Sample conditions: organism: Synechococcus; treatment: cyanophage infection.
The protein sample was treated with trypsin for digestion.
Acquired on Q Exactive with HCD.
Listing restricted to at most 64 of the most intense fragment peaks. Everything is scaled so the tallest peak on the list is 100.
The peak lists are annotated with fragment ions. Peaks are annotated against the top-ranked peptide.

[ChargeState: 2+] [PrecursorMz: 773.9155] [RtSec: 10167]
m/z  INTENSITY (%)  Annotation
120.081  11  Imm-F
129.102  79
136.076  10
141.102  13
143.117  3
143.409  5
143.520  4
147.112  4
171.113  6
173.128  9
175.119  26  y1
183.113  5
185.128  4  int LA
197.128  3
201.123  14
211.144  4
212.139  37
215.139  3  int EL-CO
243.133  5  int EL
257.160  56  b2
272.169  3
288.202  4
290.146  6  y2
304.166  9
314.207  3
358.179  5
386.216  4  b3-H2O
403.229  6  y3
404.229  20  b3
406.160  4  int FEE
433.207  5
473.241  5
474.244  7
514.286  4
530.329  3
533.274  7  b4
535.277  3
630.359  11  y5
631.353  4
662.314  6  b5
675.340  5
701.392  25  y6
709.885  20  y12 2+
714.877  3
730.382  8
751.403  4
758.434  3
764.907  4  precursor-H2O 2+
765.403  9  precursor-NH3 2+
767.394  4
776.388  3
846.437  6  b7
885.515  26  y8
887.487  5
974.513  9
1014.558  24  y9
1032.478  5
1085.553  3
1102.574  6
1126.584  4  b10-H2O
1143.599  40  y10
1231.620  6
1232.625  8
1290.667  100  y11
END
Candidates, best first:
  (+57.02)-AKFEELAANLIDR (probable, 85%)
PTMs: carbamidomethylation on the N-terminus
Theoretical neutral mass: 1545.8151 Da
Explained intensity: 57%
Bond coverage: 10 of 12
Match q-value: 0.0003
Neutral mass: 1545.816 Da
Stretches of unproven order: L6-A7, N9-L10